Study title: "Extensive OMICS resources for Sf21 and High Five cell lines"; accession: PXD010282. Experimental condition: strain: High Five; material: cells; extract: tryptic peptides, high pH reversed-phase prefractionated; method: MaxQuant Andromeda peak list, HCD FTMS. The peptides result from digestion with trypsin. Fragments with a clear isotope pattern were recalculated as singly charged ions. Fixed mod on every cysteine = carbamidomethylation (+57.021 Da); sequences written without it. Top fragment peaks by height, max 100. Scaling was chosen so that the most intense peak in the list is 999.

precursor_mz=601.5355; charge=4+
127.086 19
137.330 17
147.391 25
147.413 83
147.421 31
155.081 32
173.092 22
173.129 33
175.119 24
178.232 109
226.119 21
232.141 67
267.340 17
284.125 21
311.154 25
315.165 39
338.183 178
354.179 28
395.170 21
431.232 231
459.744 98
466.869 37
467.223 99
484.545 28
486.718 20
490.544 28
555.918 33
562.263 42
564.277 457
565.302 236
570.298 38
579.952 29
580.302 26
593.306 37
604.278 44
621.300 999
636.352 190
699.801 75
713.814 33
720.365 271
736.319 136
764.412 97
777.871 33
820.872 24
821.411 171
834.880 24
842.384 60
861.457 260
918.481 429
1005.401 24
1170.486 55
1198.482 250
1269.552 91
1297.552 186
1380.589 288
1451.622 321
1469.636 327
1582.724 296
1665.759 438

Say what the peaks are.
175.12 y1 +R | 338.18 y2 +Y | 467.22 y3 +E | 564.28 y4 +P | 621.30 y5 +G | 311.15 y5++ | 720.37 y6 +V | 821.41 y7 +T | 395.17 b4 | 1198.48 b11 | 1297.55 b12 +V | 699.80 b13++ +T | 466.87 b13+++ | 1469.64 b14 +A | 490.54 b14+++ | 1582.72 b15 +L | 842.38 b16++ +T | 604.28 y5-NH3 | 1380.59 b13-H2O | 1451.62 b14-H2O | 1665.76 b16-H2O | 173.09 a2 | 1170.49 a11 | 1269.55 a12 | 127.09 GP-CO internal | 155.08 GP internal | 284.13 GPE internal

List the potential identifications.
1. AEGHGDNWHGHVTALTVGPEYR - 99%

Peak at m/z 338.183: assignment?
m/z 338.183 represents y2, namely the last 2 residues (YR), charge 1+.

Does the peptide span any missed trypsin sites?
No missed sites.

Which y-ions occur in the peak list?
y1, y2, y3, y4, y5, y6 and y7.

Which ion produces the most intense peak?
What appears at m/z 621.300 is y5, namely the last 5 residues (GPEYR), charge 1+.